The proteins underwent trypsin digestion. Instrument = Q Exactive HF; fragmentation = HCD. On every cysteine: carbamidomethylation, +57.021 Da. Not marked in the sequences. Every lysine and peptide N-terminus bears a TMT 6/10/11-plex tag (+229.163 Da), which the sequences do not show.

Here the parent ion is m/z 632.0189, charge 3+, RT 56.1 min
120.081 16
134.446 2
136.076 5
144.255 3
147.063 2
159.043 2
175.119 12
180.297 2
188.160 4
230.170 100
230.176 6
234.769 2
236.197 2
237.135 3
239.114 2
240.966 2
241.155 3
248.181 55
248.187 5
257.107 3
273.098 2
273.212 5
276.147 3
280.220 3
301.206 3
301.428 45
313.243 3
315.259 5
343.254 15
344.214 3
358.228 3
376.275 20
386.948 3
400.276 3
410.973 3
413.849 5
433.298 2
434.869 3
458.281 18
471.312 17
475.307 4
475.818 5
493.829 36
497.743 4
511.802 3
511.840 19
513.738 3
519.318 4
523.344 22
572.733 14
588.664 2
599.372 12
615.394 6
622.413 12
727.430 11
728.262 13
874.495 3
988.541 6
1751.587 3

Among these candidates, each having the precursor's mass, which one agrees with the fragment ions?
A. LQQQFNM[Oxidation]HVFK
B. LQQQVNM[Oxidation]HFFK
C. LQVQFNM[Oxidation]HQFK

A, i.e. LQQQFNM[Oxidation]HVFK. b and y ions matched: 9 for A, 6 for B and 4 for C.

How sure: near certain, 99%
Fragment annotation: 120.081 immonium F, 230.170 tag ion, 315.259 a1, 343.254 b1, 376.275 y1, 471.312 b2, 523.344 y2, 599.372 b3, 622.413 y3, 727.430 b4, 874.495 b5, 988.541 b6